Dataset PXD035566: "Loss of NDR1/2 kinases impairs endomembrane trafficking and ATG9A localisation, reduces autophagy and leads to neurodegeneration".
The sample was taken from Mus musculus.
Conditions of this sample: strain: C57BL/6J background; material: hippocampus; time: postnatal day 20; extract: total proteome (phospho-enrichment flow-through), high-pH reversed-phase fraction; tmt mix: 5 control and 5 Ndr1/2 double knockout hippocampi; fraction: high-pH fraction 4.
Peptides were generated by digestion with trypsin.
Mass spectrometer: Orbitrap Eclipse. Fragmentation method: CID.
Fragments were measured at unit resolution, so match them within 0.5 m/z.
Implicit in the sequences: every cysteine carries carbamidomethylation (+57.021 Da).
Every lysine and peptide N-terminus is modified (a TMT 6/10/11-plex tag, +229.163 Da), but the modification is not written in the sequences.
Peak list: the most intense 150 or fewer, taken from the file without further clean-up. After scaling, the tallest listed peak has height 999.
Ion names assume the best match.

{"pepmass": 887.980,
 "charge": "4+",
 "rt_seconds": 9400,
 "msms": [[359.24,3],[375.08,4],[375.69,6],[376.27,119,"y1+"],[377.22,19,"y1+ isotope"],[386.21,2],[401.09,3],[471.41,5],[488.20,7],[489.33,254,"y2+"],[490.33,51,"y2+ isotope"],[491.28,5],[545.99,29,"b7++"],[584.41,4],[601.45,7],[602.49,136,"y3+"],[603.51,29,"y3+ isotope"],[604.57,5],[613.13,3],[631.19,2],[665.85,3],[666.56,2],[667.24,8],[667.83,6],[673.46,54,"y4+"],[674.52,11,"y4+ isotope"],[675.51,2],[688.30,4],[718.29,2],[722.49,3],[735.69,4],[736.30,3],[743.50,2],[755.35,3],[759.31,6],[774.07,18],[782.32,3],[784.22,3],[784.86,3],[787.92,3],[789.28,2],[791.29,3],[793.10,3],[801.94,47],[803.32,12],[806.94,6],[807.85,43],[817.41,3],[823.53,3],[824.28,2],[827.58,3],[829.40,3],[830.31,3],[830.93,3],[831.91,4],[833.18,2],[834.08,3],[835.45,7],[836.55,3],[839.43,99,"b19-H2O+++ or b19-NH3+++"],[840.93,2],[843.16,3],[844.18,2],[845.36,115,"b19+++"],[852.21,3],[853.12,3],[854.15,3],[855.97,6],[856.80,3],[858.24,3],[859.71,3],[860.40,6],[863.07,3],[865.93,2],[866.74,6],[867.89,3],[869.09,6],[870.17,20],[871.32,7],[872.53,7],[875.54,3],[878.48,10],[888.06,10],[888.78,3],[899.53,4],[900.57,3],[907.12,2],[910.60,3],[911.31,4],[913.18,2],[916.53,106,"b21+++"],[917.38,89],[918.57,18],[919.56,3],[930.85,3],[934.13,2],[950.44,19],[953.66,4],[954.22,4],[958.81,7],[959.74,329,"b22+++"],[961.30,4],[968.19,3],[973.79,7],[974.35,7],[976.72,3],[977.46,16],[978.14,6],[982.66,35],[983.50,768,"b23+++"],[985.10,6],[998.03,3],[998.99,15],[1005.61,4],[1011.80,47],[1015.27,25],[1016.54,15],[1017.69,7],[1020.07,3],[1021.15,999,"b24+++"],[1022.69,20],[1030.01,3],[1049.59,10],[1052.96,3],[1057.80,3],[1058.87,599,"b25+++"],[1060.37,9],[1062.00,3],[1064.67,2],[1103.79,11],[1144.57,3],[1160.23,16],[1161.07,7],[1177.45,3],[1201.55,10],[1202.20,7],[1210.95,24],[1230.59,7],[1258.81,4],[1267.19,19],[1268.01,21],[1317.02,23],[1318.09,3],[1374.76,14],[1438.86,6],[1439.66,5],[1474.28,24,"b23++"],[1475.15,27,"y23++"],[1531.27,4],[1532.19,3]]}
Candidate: RDVNNFDQDFTREEPILTLVDEAIIK - 90%
Calculated mass: 3547.8928 Da | Explained intensity: 79% | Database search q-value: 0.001